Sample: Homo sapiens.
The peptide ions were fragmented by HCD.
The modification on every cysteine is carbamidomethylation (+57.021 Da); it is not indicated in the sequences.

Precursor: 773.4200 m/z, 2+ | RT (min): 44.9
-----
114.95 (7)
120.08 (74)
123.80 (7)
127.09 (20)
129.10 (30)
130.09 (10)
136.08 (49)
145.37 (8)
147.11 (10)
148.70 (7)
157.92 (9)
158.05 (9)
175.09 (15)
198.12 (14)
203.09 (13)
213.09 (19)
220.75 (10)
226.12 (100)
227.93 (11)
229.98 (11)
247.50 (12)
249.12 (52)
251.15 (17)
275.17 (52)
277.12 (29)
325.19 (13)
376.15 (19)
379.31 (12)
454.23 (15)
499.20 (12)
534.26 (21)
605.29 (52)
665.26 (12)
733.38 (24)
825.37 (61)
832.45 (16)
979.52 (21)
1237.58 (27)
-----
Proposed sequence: PQVELFVKAGSDGAK
Match probability: 99%
Modifications: none | Elemental formula: C69H112N18O22 | Calculated monoisotopic mass: 1544.8199 Da | Backbone bonds with an ion: 10 of 14 | Protein's organism: Homo sapiens | Order taken from the database: P1-Q2, G10-D12, G13-A14
Interpreted peaks:
ion	m/z
b2	226.12
immonium F	120.08
y3	275.17
y7	605.29
y1-H2O	129.10
y8	733.38
y6	534.26
y10	979.52
y9	832.45
b4	454.23
a2	198.12
b3	325.19
y1-NH3	130.09
y1	147.11